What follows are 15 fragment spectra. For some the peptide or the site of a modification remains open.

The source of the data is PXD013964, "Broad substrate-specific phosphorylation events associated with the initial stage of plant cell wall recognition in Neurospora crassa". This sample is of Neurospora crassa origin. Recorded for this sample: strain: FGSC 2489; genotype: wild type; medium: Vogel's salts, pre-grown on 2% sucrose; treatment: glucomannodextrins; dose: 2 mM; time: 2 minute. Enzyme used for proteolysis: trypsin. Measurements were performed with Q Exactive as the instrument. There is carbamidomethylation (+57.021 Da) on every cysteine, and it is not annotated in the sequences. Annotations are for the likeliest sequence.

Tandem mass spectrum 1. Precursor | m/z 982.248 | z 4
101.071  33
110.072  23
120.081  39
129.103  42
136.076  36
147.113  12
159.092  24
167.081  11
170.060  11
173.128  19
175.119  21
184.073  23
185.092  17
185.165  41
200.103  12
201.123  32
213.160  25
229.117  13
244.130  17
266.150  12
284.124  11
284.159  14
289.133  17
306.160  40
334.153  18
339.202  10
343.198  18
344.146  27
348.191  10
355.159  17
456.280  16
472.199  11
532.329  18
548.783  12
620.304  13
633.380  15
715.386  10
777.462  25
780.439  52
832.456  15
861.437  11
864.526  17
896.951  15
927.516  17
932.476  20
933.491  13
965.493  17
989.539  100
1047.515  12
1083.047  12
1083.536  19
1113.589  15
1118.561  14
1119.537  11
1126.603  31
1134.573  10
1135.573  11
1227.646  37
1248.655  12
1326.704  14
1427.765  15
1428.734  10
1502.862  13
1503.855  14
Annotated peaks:
  175.12 y1 +R
  777.46 y7
  989.54 y9 +PD
  1126.60 y10 +H
  1227.65 y11 +T
  1326.70 y12 +V
  1427.77 y13 +T
  861.44 y15²⁺ +YM
  896.95 y16²⁺ +A
  932.48 y17²⁺ +A
  1047.52 y19²⁺ +ET
  1083.05 y20²⁺ +A
  1118.56 y21²⁺ +A
  213.16 b2 +VI
  456.28 b5 +SGV
  832.46 b9
  933.49 b10 +T
  339.20 b4-H2O
  715.39 b8-H2O
  185.17 a2
  173.13 int IS-CO
  200.10 int AQ
  201.12 int IS
  229.12 int LD
  244.13 int SGV
  344.15 int LDD
  348.19 int YAI
  101.07 imm(Q)
  110.07 imm(H)
  136.08 imm(Y)
First choice: VISGVYGGVTTAQLDDLAAETAAYMTVTHPDYAILAAR selected as M+1
Estimated confidence: fairly high, 85%
Next best: none of these (very low, 15%)
Chemical formula: C174H274N44O57S; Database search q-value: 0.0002; Source protein: Ribonucleoside-diphosphate reductase large chain (rnr-1, Q9UW15)

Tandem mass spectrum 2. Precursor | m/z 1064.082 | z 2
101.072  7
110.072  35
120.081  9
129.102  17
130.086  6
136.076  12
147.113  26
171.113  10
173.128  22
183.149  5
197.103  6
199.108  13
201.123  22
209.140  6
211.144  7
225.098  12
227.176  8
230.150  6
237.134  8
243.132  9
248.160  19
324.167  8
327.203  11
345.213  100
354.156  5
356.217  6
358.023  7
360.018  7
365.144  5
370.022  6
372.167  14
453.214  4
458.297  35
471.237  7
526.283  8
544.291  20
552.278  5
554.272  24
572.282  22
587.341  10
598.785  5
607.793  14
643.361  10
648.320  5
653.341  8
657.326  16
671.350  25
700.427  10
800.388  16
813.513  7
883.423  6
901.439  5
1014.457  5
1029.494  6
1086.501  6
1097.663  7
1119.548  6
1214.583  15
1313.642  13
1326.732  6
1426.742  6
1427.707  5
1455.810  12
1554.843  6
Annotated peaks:
  147.11 y1 +K
  248.16 y2 +T
  345.21 y3 +P
  458.30 y4 +L
  587.34 y5 +E
  700.43 y6 +L
  813.51 y7 +L
  1097.66 y10 +GQV
  1455.81 y13 +ETQ
  1554.84 y14 +V
  201.12 b2 +TV
  572.28 b5 +FSH
  671.35 b6 +V
  800.39 b7 +E
  901.44 b8 +T
  1029.49 b9 +Q
  1086.50 b10 +G
  1214.58 b11 +Q
  607.79 b11²⁺
  1313.64 b12 +V
  657.33 b12²⁺
  1426.74 b13 +L
  129.10 y1-H2O
  130.09 y1-NH3
  230.15 y2-H2O
  327.20 y3-H2O
  554.27 b5-H2O
  653.34 b6-H2O
  883.42 b8-H2O
  598.79 b11-H2O²⁺
  648.32 b12-H2O²⁺
  173.13 a2
  544.29 a5
  171.11 int PT-CO
  183.15 int LP-CO
  197.10 int SH-CO
  199.11 int PT
  209.14 int HV-CO
  211.14 int LP
  225.10 int SH
  227.18 int LL
  237.13 int HV
  243.13 int LE
  324.17 int SHV
  354.16 int FSH-H2O
  356.22 int LLE
  372.17 int FSH
  471.24 int VFSH
  101.07 imm(Q)
  110.07 imm(H)
  120.08 imm(F)
First choice: TVFSHVETQGQVLLELPTK selected as M+1
Estimated confidence: high, 99%
Chemical formula: C96H156N24O30; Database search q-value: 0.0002; Source protein: Fatty acid synthase subunit beta (cel-2, V5IMJ4)

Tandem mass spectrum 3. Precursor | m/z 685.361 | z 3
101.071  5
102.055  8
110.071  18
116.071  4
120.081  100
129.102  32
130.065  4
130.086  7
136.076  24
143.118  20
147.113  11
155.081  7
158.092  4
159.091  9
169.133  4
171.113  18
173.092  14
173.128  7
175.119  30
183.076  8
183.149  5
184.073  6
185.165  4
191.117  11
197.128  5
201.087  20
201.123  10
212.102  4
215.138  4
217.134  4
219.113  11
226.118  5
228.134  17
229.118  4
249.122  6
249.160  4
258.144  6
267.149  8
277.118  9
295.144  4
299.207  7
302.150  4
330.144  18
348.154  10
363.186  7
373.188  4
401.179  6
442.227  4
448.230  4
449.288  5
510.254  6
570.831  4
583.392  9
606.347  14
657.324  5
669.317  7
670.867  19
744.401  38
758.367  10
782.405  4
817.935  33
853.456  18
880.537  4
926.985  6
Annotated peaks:
  175.12 y1 +R
  583.39 y5
  449.29 y8²⁺ +SAR
  570.83 y10²⁺ +NE
  606.35 y11²⁺ +A
  670.87 y12²⁺ +E
  744.40 y13²⁺ +F
  817.94 y14²⁺ +F
  853.46 y15²⁺ +A
  926.99 y16²⁺ +F
  201.09 b2 +EA
  348.15 b3 +F
  158.09 y1-NH3
  880.54 y8-NH3
  183.08 b2-H2O
  330.14 b3-H2O
  401.18 b4-H2O
  102.06 a1
  173.09 a2
  169.13 int PV-CO
  191.12 int AF-CO
  197.13 int PV
  219.11 int AF
  249.12 int FE-CO
  267.15 int FF-CO
  277.12 int FE
  295.14 int FF
  120.08 imm(F)
First choice: EAFAFFEANESARPVVIR selected as M+1
Estimated confidence: high, 99%
Chemical formula: C94H141N25O27; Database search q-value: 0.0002; Source protein: Nucleolar protein 2 (NCU02511, Q7SHV1)

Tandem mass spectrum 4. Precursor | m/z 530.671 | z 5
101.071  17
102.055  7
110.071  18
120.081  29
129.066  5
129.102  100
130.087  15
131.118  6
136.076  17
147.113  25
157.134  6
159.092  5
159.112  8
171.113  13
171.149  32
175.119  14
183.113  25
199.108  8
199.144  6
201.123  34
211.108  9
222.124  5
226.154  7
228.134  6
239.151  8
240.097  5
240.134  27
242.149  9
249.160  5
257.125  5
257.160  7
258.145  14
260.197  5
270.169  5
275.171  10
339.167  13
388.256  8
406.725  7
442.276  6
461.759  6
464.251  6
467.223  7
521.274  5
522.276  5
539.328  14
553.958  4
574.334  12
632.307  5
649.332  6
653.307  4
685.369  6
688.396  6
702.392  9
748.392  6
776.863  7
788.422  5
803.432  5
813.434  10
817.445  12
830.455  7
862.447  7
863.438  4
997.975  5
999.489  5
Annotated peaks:
  147.11 y1 +K
  260.20 y2 +I
  521.27 y4 +CT
  649.33 y5 +Q
  748.39 y6 +V
  862.45 y7 +N
  999.49 y8 +H
  776.86 y13²⁺
  997.98 y17²⁺
  199.14 b2 +VV
  129.10 y1-H2O
  130.09 y1-NH3
  632.31 y5-NH3
  685.37 b13-H2O²⁺
  171.15 a2
  101.07 imm(Q)
  102.06 imm(E)
  110.07 imm(H)
  120.08 imm(F)
  522.28 y4 13C
First choice: VVEKPTSQNLGPHDFHNVQCTIK selected as M+1
Estimated confidence: fairly high, 90%
Chemical formula: C115H182N34O36S; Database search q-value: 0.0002; Source protein: Coatomer subunit beta (NCU04404, Q7RZ70)

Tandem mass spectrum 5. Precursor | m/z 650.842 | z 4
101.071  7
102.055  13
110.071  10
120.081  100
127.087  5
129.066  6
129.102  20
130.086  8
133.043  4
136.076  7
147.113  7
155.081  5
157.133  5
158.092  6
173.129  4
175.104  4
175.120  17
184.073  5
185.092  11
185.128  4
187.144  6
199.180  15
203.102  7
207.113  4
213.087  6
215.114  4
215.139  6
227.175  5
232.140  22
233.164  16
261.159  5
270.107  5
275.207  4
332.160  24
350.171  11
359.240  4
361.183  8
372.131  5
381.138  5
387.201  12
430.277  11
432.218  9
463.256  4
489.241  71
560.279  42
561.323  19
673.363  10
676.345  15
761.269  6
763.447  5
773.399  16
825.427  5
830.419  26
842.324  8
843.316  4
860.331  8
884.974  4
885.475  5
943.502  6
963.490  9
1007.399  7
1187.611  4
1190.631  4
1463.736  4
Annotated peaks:
  175.12 y1 +R
  232.14 y2 +G
  361.18 y3 +E
  432.22 y4 +A
  489.24 y5 +G
  560.28 y6 +A
  673.36 y7 +L
  203.10 b2 +TT
  350.17 b3 +F
  463.26 b4 +I
  963.49 b17²⁺
  158.09 y1-NH3
  215.11 y2-NH3
  1463.74 y14-H2O
  185.09 b2-H2O
  332.16 b3-H2O
  101.07 int AG-CO
  129.07 int AG
  157.13 int LA-CO
  185.13 int LA
  187.14 int IT-CO
  215.14 int IT
  233.16 int FI-CO
  261.16 int FI
  102.06 imm(E)
  120.08 imm(F)
First choice: TTFITGDKRPNLFTGFELAGAEGR selected as M+2
Estimated confidence: fairly high, 90%
Chemical formula: C116H180N32O36; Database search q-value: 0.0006; Source protein: Large ribosomal subunit protein uL4m (yml6, V5IMN1)

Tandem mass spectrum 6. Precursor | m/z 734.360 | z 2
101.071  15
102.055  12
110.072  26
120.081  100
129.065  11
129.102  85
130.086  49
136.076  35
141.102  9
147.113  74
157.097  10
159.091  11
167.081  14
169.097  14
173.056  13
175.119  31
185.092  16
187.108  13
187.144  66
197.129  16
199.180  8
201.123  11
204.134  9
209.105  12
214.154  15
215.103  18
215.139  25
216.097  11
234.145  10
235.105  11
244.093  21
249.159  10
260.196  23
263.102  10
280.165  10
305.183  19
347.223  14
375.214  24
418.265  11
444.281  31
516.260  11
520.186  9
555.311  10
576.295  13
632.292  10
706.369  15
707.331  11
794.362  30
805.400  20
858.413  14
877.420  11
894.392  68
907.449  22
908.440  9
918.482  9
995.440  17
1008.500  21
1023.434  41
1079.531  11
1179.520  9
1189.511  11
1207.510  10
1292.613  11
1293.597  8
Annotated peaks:
  147.11 y1 +K
  260.20 y2 +L
  347.22 y3 +S
  444.28 y4 +P
  995.44 y8
  375.21 b3 +RAF
  632.29 b5 +PC
  894.39 b7 +FD
  1023.43 b8 +E
  1207.51 b10 +PS
  129.10 y1-H2O
  130.09 y1-NH3
  555.31 y5-H2O
  1292.61 y11-H2O
  1293.60 y11-NH3
  1189.51 b10-H2O
  1179.52 a10
  520.19 int PCFD
  102.06 imm(E)
  120.08 imm(F)
First choice: RAFPCFDEPSLK selected as M+1
Estimated confidence: high, 99%
Chemical formula: C66H99N17O19S; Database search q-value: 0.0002; Source protein: Aminopeptidase (NCU09228, Q7S394)

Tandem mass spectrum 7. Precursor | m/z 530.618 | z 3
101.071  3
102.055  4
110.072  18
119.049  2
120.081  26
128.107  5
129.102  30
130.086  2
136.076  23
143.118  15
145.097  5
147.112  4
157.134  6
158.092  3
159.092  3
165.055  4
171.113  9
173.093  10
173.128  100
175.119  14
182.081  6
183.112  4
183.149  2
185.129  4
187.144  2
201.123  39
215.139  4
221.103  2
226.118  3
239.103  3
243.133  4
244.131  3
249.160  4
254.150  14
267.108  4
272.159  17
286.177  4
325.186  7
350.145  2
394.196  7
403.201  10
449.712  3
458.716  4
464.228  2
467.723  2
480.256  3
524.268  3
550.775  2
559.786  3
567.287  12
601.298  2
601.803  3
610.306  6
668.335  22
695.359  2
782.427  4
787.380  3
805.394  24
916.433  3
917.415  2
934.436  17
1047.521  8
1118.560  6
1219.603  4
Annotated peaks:
  175.12 y1 +R
  480.26 y4 +SFA
  567.29 y5 +S
  668.34 y6 +T
  805.39 y7 +H
  403.20 y7²⁺
  934.44 y8 +E
  467.72 y8²⁺
  1047.52 y9 +L
  524.27 y9²⁺
  1118.56 y10 +A
  559.79 y10²⁺
  1219.60 y11 +T
  610.31 y11²⁺
  695.36 y13²⁺ +AV
  201.12 b2 +SL
  272.16 b3 +A
  158.09 y1-NH3
  787.38 y7-H2O
  394.20 y7-H2O²⁺
  916.43 y8-H2O
  917.42 y8-NH3
  458.72 y8-H2O²⁺
  550.78 y10-H2O²⁺
  601.30 y11-H2O²⁺
  183.11 b2-H2O
  254.15 b3-H2O
  173.13 a2
  143.12 int AV-CO
  145.10 int TA-CO
  157.13 int LA-CO
  171.11 int AV
  173.09 int TA
  185.13 int LA
  215.14 int LE-CO
  243.13 int LE
  267.11 int EH
  286.18 int TAL
  102.06 imm(E)
  110.07 imm(H)
  120.08 imm(F)
  601.80 y11-H2O²⁺ 13C
First choice: SLAVTALEHTSSFAR
Estimated confidence: high, 99%
Chemical formula: C69H112N20O23; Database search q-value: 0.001; Source protein: Citrate synthase, mitochondrial (cit-1, P34085)

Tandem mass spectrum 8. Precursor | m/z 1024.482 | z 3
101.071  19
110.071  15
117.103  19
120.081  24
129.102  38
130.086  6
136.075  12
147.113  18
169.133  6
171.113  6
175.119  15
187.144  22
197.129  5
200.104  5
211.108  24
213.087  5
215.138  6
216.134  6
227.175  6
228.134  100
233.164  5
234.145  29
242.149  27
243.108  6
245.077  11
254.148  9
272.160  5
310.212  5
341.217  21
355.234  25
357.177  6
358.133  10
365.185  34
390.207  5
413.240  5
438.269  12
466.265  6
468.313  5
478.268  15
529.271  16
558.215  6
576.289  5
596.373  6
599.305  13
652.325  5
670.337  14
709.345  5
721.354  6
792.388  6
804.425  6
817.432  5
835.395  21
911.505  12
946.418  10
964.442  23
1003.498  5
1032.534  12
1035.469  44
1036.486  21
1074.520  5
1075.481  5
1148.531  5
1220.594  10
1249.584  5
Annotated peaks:
  147.11 y1 +K
  234.15 y2 +S
  365.19 y3 +M
  478.27 y4 +I
  721.35 y6 +NE
  835.40 y7 +N
  964.44 y8 +E
  1035.47 y9 +A
  228.13 b2 +VQ
  341.22 b3 +I
  129.10 y1-H2O
  130.09 y1-NH3
  216.13 y2-H2O
  946.42 y8-H2O
  211.11 b2-NH3
  187.14 int TI-CO
  197.13 int TI-H2O
  215.14 int TI
  242.15 int QI
  245.08 int DE
  357.18 int NEI
  358.13 int ENN
  101.07 imm(Q)
  120.08 imm(F)
  136.08 imm(Y)
First choice: VQIFEGPRYELDDEETIAENNEIMSK selected as M+2
Estimated confidence: fairly high, 90%
Chemical formula: C132H205N33O49S; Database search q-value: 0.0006; Source protein: Cell division control protein 3 (NCU08297, V5IMG4)

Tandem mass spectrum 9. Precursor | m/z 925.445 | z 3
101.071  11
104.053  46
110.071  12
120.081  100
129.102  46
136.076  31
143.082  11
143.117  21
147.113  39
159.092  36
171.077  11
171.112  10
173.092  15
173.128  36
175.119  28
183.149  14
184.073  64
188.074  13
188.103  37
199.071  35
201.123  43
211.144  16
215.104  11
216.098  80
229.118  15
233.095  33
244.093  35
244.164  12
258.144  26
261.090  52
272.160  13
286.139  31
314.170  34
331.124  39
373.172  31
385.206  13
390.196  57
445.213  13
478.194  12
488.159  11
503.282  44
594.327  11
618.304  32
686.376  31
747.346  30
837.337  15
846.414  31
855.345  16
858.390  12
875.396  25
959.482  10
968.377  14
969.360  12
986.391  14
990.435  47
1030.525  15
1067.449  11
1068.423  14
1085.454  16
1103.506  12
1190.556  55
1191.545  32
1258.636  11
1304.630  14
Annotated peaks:
  147.11 y1 +K
  390.20 y3 +NE
  503.28 y4 +L
  618.30 y5 +D
  747.35 y6 +E
  875.40 y7 +Q
  990.44 y8 +D
  1103.51 y9 +L
  1190.56 y10 +S
  959.48 y17²⁺
  216.10 b2 +NT
  331.12 b3 +D
  478.19 b4 +F
  855.35 b7 +FTE
  986.39 b8 +M
  1085.45 b9 +V
  129.10 y1-H2O
  258.14 y2-H2O
  373.17 y3-NH3
  858.39 y7-NH3
  199.07 b2-NH3
  837.34 b7-H2O
  968.38 b8-H2O
  969.36 b8-NH3
  1067.45 b9-H2O
  1068.42 b9-NH3
  188.10 a2
  143.12 int AV-CO
  171.11 int AV
  173.13 int LS-CO
  201.12 int LS
  215.10 int VD
  229.12 int LD
  233.10 int EM-CO
  244.09 int DQ
  261.09 int EM
  286.14 int VDA
  314.17 int VVD
  385.21 int VVDA
  445.21 int MVVD
  488.16 int DQED
  101.07 imm(Q)
  104.05 imm(M)
  120.08 imm(F)
First choice: NTDFFTEMVVDAVLSLDQEDLNEK selected as M+2
Estimated confidence: high, 99%
Chemical formula: C120H186N28O45S; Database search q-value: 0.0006; Source protein: T-complex protein 1 subunit eta (NCU09700, Q7S2S6)

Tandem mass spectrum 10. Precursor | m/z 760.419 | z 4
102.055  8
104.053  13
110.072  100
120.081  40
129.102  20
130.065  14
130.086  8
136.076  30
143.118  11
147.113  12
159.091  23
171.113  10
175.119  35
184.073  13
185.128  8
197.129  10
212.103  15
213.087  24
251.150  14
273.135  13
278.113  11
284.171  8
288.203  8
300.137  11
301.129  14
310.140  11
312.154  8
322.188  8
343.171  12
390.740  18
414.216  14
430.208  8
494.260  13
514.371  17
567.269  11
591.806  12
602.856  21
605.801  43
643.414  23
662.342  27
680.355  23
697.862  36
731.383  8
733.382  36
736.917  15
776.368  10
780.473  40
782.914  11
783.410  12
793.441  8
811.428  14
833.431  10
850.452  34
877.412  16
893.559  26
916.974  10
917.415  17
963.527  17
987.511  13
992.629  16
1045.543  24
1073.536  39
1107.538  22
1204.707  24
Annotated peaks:
  175.12 y1 +R
  288.20 y2 +I
  514.37 y4 +LL
  643.41 y5 +E
  780.47 y6 +H
  390.74 y6²⁺
  893.56 y7 +L
  992.63 y8 +V
  1204.71 y10 +PD
  602.86 y10²⁺
  736.92 y13²⁺ +GPN
  343.17 b3 +RAD
  776.37 b7
  877.41 b8 +T
  1073.54 b10 +PV
  605.80 b11²⁺ +H
  662.34 b12²⁺ +L
  697.86 b13²⁺ +A
  733.38 b14²⁺ +A
  782.91 b15²⁺ +V
  811.43 b16²⁺ +G
  916.97 b18²⁺ +PN
  430.21 b8-H2O²⁺
  1045.54 a10
  143.12 int AV-CO
  171.11 int AV
  185.13 int LA
  197.13 int PV
  212.10 int PN
  213.09 int PD
  251.15 int HL
  312.15 int PDV
  322.19 int HLA
  102.06 imm(E)
  110.07 imm(H)
  136.08 imm(Y)
  783.41 b15²⁺ 13C
First choice: RADYVGNTPVHLAAVGPNPDVLHELLIR selected as M+2
Estimated confidence: high, 99%
Chemical formula: C136H218N40O39; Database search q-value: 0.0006; Source protein: asparaginase (NCU03768, V5ILF4)

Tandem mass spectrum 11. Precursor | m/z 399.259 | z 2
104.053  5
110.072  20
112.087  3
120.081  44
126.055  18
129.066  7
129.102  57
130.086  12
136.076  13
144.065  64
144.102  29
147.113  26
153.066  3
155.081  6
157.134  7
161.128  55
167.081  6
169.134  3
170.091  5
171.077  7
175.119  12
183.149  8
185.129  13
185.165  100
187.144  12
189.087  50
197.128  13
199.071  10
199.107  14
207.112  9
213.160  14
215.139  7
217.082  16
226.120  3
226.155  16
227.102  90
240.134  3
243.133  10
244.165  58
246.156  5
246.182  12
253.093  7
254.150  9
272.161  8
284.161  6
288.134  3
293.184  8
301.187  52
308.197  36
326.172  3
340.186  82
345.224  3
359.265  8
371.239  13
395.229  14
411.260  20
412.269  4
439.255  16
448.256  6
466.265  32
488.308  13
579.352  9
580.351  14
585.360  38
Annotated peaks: -
First choice: unidentified

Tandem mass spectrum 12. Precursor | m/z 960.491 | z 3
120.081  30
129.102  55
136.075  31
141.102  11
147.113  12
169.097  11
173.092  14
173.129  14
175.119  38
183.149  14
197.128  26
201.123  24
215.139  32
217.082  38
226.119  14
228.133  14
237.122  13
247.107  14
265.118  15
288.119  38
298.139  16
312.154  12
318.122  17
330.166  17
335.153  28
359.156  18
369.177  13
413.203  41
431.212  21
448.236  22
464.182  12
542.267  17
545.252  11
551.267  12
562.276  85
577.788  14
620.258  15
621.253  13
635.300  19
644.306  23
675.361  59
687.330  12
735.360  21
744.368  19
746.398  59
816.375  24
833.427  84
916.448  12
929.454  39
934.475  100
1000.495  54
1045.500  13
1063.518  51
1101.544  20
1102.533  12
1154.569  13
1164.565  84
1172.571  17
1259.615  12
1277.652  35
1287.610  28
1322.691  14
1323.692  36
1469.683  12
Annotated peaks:
  175.12 y1 +R
  335.15 y2 +C
  448.24 y3 +L
  562.28 y4 +N
  675.36 y5 +I
  746.40 y6 +A
  833.43 y7 +S
  934.48 y8 +T
  1063.52 y9 +E
  1164.57 y10 +T
  1277.65 y11 +L
  687.33 b7
  816.38 b8 +E
  929.45 b9 +L
  1000.50 b10 +A
  1101.54 b11 +T
  551.27 b11²⁺
  1172.57 b12 +A
  1287.61 b13 +D
  644.31 b13²⁺
  744.37 b15²⁺ +LS
  318.12 y2-NH3
  431.21 y3-NH3
  545.25 y4-NH3
  1045.50 y9-H2O
  120.08 b3-H2O²⁺
  542.27 b11-H2O²⁺
  1154.57 b12-H2O
  577.79 b12-H2O²⁺
  635.30 b13-H2O²⁺
  735.36 b15-H2O²⁺
  1259.62 a13
  173.09 int AT
  173.13 int LS-CO
  197.13 int LT-H2O
  201.12 int LS
  215.14 int LT
  228.13 int IN
  288.12 int TAD
  359.16 int GVSD
First choice: KAGVSDEELATADLSLLTETSAINLCR selected as M+2
Estimated confidence: high, 99%
Chemical formula: C120H205N33O46S; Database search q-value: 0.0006; Source protein: arginine--tRNA ligase (NCU08195, Q7S3P2)

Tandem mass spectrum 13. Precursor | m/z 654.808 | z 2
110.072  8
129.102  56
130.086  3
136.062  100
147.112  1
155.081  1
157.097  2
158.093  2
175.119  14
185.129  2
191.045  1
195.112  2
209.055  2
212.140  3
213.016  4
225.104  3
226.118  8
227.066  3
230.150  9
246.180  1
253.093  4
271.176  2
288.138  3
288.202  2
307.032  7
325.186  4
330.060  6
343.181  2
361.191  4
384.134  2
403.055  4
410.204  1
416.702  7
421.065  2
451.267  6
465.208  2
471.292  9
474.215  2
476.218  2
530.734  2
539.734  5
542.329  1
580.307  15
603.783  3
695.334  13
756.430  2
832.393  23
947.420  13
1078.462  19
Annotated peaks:
  175.12 y1 +R
  288.20 y2 +I
  451.27 y3 +Y
  580.31 y4 +E
  695.33 y5 +D
  832.39 y6 +H
  416.70 y6²⁺
  947.42 y7 +D
  474.22 y7²⁺
  1078.46 y8 +M
  539.73 y8²⁺
  603.78 y9²⁺ +K
  230.15 b2 +TK
  361.19 b3 +M
  476.22 b4 +D
  158.09 y1-NH3
  271.18 y2-NH3
  465.21 y7-H2O²⁺
  530.73 y8-H2O²⁺
  212.14 b2-H2O
  343.18 b3-H2O
  253.09 int DH
  384.13 int MDH
  110.07 imm(H)
First choice: TKMDHDEYIR selected as M+1
Estimated confidence: high, 99%
Chemical formula: C55H86N16O19S; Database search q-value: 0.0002; Source protein: Glucose-6-phosphate 1-dehydrogenase (NCU09111, Q7RV86)

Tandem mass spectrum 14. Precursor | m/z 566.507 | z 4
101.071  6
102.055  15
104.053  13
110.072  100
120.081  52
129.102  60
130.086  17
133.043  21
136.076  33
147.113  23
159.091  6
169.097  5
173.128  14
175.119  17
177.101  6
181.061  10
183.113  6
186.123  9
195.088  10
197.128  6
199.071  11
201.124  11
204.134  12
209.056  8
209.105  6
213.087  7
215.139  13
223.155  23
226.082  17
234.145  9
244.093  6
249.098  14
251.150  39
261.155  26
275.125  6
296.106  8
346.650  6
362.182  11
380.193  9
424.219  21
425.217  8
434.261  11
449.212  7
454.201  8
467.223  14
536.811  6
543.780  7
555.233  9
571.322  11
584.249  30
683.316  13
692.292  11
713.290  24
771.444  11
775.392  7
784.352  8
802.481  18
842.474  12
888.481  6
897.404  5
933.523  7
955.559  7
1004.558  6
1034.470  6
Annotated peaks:
  147.11 y1 +K
  204.13 y2 +G
  261.16 y3 +G
  424.22 y4 +Y
  584.25 y5 +C
  683.32 y6 +V
  251.15 b2 +HL
  380.19 b3 +E
  467.22 b4 +S
  713.29 b6 +MD
  897.40 b8 +IA
  449.21 b8²⁺
  1034.47 b9 +H
  129.10 y1-H2O
  130.09 y1-NH3
  186.12 y2-H2O
  362.18 b3-H2O
  223.16 a2
  173.13 int TV-CO
  183.11 int TV-H2O
  201.12 int TV
  209.11 int AH
  275.13 int HH
  102.06 imm(E)
  104.05 imm(M)
  110.07 imm(H)
  120.08 imm(F)
  133.04 imm(C(cam))
  136.08 imm(Y)
First choice: HLESMDIAHHCFTVCYGGK selected as M+1
Estimated confidence: high, 99%
Chemical formula: C97H144N28O29S3; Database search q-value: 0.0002; Source protein: S-adenosyl-L-methionine-dependent methyltransferase (NCU04910, Q7S3V7)

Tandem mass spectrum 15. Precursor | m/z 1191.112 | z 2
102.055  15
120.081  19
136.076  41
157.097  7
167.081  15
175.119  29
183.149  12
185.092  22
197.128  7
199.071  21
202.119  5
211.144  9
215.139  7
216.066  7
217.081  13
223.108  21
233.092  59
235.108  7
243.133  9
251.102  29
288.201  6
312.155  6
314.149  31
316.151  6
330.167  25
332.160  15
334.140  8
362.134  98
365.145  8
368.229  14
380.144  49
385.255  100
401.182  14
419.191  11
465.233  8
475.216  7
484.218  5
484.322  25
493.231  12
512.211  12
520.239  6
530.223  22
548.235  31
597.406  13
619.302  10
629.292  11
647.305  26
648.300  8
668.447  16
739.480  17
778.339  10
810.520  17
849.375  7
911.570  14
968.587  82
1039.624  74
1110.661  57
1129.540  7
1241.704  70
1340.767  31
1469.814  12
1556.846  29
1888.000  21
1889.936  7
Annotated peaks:
  175.12 y1 +R
  288.20 y2 +I
  385.26 y3 +P
  484.32 y4 +V
  597.41 y5 +L
  668.45 y6 +A
  739.48 y7 +A
  810.52 y8 +A
  911.57 y9 +T
  968.59 y10 +G
  1039.62 y11 +A
  1110.66 y12 +A
  1241.70 y13 +M
  1340.77 y14 +V
  1469.81 y15 +E
  1556.85 y16 +S
  1888.00 y19 +PSF
  251.10 b2 +YS
  380.14 b3 +E
  493.23 b4 +L
  368.23 y3-NH3
  233.09 b2-H2O
  362.13 b3-H2O
  475.22 b4-H2O
  223.11 a2
  465.23 a4
  157.10 int PS-CO
  167.08 int PS-H2O
  183.15 int LP-CO
  185.09 int PS
  197.13 int VP
  199.07 int SE-H2O
  211.14 int LP
  215.14 int EL-CO
  217.08 int SE
  235.11 int SF
  243.13 int EL
  312.16 int SEL-H2O
  314.15 int PSF-H2O
  316.15 int SEV
  330.17 int SEL
  332.16 int PSF
  419.19 int PSFS
  548.24 int PSFSE
  647.31 int PSFSEV
  102.06 imm(E)
  120.08 imm(F)
  136.08 imm(Y)
First choice: YSELPSFSEVMAAGTAAALVPIR selected as M+1
Estimated confidence: high, 99%
Chemical formula: C107H170N26O33S; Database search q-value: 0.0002; Source protein: Branched-chain-amino-acid aminotransferase (NCU00792, Q7SFT9)